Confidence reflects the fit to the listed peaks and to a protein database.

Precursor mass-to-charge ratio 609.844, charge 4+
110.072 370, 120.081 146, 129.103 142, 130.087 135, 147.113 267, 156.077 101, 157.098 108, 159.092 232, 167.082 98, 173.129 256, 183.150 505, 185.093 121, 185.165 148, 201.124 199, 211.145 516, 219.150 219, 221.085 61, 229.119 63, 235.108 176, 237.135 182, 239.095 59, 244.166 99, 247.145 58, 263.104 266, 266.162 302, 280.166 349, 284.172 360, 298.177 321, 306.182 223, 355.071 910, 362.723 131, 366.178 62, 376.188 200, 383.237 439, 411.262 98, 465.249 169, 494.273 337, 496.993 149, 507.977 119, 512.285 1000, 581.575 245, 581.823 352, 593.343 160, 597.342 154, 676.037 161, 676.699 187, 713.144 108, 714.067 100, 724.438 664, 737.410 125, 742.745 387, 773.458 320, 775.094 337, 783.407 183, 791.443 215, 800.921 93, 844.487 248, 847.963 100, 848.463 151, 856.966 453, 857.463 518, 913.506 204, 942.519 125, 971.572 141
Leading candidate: LPSLWADNKRSLLSMLVEVHK (99%)
Formula: C110H182N30O30S; Share of listed intensity explained: 71%; Bond coverage: 13 of 20; Protein: Carboxypeptidase D (CPD, O75976); Position in protein: 1193-1213; Precursor neutral mass: 2435.347 Da; Order not shown by the fragments: A6-D7, N8-L13, E18-V19
Fragment assignments: 147.113 y1, 284.172 y2, 512.285 y4, 306.182 y5++, 724.438 y6, 362.723 y6++, 942.519 y8, 676.037 y17+++, 742.745 y19+++, 775.094 y20+++, 581.575 y20++++, 211.145 b2, 298.177 b3, 411.262 b4, 597.342 b5, 783.407 b7, 791.443 b14++, 856.966 b15++, 913.506 b16++, 129.103 y1-H2O, 130.087 y1-NH3, 266.162 y2-H2O, 494.273 y4-H2O, 593.343 y5-H2O, 280.166 b3-H2O, 847.963 b15-H2O++, 183.150 a2, 157.098 int. PS-CO, 167.082 int. PS-H2O, 173.129 int. SL-CO, 185.093 int. PS, 201.124 int. SL, 229.119 int. VE, 237.135 int. VH, 366.178 int. EVH, 465.249 int. VEVH, 110.072 immonium H, 159.092 immonium W, 581.823 y20++++ M+1, 848.463 b15-H2O++ M+1, 857.463 b15++ M+1

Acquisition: The biological source of the sample is Homo sapiens. Proteolysis was carried out with trypsin. For these spectra the fragmentation method was HCD.